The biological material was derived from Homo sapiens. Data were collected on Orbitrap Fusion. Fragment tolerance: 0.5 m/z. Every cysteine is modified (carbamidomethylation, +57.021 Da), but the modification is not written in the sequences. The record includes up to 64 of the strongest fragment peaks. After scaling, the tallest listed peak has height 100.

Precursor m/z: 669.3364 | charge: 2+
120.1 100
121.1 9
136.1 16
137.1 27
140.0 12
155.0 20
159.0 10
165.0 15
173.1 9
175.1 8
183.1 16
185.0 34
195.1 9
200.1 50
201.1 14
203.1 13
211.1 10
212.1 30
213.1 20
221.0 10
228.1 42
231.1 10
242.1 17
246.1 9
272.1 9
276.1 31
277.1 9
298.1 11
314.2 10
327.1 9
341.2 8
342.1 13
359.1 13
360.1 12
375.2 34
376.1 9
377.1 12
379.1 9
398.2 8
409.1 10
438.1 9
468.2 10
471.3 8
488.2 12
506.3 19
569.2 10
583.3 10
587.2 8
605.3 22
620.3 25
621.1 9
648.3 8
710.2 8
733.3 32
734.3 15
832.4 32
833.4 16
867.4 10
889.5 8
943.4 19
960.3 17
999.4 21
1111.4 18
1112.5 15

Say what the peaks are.
155.0 (y1) | 212.1 (y2) | 375.2 (y3) | 620.3 (y5) | 733.3 (y6) | 832.4 (y7) | 960.3 (y8) | 231.1 (b2) | 605.3 (b5) | 137.1 (y1-18) | 195.1 (y2-17) | 943.4 (y8-17) | 587.2 (b5-18) | 203.1 (a2) | 488.2 (b4-18 or y4-18) | 506.3 (y4 or b4) | 120.1 (imm(F)) | 136.1 (imm(Y)) | 376.1 (y3+i) | 621.1 (y5+i) | 734.3 (y6+i) | 833.4 (y7+i)

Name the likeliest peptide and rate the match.
ETFQVLNMYGK(+8), probability 0.99

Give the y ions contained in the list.
y1, y2, y3, y5, y6, y7 and y8.